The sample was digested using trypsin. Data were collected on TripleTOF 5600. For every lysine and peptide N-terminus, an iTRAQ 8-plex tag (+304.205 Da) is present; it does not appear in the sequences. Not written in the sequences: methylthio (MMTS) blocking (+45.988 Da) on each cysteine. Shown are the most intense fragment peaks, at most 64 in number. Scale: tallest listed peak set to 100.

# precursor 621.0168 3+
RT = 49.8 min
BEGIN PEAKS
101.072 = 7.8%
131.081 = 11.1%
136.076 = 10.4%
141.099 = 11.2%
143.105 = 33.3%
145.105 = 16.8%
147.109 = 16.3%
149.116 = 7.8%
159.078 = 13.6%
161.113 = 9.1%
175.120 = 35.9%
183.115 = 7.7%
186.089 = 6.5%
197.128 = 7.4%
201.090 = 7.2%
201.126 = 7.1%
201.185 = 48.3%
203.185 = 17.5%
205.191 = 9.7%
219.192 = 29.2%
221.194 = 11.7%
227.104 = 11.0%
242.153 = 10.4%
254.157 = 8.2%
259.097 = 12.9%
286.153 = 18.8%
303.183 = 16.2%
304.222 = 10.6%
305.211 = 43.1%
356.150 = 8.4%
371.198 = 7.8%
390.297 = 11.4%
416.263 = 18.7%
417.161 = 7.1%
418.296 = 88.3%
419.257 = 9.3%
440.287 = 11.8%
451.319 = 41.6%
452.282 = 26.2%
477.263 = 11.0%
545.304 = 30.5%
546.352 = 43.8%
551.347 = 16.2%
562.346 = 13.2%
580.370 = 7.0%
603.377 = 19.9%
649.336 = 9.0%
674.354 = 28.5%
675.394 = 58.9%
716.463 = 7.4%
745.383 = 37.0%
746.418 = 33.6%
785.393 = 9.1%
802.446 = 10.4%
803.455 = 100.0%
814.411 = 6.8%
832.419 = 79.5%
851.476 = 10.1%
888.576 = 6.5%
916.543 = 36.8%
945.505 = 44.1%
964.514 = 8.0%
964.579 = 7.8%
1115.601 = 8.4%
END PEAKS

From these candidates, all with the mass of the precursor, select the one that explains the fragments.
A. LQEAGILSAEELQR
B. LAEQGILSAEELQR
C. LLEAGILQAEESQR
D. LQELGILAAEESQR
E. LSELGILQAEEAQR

Option A. Count the b and y ions that match: 14 for A, 12 for B, 3 for C, 5 for D and 3 for E.

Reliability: 99%
Fragment assignments: 101.072 -> imm. Q, 131.081 -> int(SA-CO), 159.078 -> int(SA), 175.120 -> y1, 286.153 -> y2-NH3, 303.183 -> y2, 305.211 -> cleaved tag, 390.297 -> a1, 416.263 -> y3, 417.161 -> int(SAEE), 418.296 -> b1, 545.304 -> y4, 546.352 -> b2, 649.336 -> y12-H2O++, 674.354 -> y5, 675.394 -> b3, 745.383 -> y6, 803.455 -> b5, 814.411 -> y7-H2O, 832.419 -> y7, 916.543 -> b6, 945.505 -> y8, 1115.601 -> y10